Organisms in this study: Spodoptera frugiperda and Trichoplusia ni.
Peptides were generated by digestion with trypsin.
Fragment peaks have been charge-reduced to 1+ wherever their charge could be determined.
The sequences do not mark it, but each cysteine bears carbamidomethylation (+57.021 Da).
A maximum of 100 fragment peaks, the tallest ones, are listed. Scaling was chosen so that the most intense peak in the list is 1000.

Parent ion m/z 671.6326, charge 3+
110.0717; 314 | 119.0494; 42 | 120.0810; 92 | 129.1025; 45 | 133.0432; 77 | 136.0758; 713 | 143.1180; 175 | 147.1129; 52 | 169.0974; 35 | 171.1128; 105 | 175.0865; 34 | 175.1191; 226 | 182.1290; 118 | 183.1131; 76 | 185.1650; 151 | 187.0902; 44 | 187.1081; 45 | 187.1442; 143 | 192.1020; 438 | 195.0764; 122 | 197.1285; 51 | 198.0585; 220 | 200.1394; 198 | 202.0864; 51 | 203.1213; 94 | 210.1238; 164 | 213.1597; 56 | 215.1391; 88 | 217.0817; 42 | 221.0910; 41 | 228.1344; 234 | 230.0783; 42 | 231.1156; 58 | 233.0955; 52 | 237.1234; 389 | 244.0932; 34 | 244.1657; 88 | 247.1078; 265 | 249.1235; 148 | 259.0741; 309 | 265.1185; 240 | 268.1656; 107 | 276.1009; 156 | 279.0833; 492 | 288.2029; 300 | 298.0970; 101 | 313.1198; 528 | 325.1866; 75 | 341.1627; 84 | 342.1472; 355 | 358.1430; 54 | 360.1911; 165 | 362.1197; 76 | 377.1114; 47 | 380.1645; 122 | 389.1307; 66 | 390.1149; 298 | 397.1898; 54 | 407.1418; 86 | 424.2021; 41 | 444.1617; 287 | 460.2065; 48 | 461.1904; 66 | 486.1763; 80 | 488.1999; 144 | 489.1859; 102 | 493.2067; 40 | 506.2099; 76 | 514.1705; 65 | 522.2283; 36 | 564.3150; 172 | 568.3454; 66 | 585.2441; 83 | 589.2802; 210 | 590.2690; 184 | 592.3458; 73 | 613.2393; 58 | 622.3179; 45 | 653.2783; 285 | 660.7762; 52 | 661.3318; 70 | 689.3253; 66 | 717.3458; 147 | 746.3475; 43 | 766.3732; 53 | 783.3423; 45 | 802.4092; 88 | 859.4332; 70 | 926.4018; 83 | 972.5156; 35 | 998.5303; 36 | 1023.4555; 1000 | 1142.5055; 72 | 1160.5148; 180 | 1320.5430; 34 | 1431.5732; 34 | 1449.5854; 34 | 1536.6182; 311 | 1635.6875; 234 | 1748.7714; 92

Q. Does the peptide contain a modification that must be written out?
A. None.

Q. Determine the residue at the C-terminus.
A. R (arginine).

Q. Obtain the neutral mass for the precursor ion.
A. Neutral mass: 2011.876 Da; formula: (m/z − 1.00728) × 3.

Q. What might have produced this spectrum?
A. YTIVSECHPCSDFEIR - secure

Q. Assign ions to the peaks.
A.
110.07 immonium H
120.08 immonium F
133.04 immonium C(cam)
136.08 immonium Y
175.12 y1
237.12 a2
247.11 b2-H2O
265.12 b2
288.20 y2
360.19 b3-H2O
377.11 internal SEC
514.17 internal SECH
564.32 y4
660.78 y10++
661.33 y5-H2O
766.37 y6
926.40 y7
1023.46 y8
1142.51 y9-H2O
1160.51 y9
1320.54 y10
1431.57 b12-H2O
1449.59 b12
1536.62 y12
1635.69 y13
1748.77 y14

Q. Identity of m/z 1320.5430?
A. m/z 1320.5430 is identified as y10, representing the last 10 residues (CHPCSDFEIR), charge 1+.

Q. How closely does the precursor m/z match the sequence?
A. Error -0.4 ppm vs. calculated m/z 671.6329.